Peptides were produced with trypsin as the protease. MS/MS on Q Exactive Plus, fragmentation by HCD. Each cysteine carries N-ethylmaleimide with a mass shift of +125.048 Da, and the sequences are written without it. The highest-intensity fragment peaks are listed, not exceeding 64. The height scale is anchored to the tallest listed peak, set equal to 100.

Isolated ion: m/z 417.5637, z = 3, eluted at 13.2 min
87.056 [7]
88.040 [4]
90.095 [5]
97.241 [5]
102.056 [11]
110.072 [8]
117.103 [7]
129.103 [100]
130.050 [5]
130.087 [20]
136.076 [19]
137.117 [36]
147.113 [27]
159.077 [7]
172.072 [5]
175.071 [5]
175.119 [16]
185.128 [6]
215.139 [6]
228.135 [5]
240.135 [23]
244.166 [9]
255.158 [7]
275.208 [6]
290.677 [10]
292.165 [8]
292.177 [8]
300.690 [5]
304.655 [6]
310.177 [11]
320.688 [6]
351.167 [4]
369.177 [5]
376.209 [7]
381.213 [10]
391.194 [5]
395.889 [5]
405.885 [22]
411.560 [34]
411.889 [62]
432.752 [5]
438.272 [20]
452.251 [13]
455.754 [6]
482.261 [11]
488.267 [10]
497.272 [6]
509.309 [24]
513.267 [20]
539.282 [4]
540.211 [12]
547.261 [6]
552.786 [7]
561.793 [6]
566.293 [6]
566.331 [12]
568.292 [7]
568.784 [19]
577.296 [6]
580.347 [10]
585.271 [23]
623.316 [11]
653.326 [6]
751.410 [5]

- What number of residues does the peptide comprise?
  Residue count: 11.

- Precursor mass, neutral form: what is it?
  Using (m/z − 1.00728) × 3, the mass is 1249.669 Da.

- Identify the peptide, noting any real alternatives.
  EKELGNAAYKK
Confidence in the match: high

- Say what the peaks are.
  147.113: y1 | 275.208: y2 | 438.272: y3 | 509.309: y4 | 255.158: y4^2 | 580.347: y5 | 290.677: y5^2 | 751.410: y7 | 376.209: y7^2 | 432.752: y8^2 | 497.272: y9^2 | 552.786: b10^2 | 129.103: y1-H2O | 130.087: y1-NH3 | 488.267: y9-H2O^2 | 240.135: b2-H2O | 369.177: b3-H2O | 482.261: b4-H2O | 539.282: b5-H2O | 653.326: b6-H2O | 102.056: a1 | 411.560: p-H2O^3 | 411.889: p-NH3^3 | 172.072: GN internal | 292.165: YK internal | 87.056: imm(N) | 136.076: imm(Y)

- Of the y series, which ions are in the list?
  y1, y2, y3, y4, y5, y7, y8 and y9.

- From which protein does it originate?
  Stress-induced-phosphoprotein 1 (Stip1, Q9VPN5), residues 178 to 188.

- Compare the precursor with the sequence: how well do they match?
  A theoretical m/z of 417.5628 puts the error at +2.1 ppm.

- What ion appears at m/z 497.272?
  You are looking at y9^2 at m/z 497.272, which corresponds to the last 9 residues (ELGNAAYKK), charge 2+.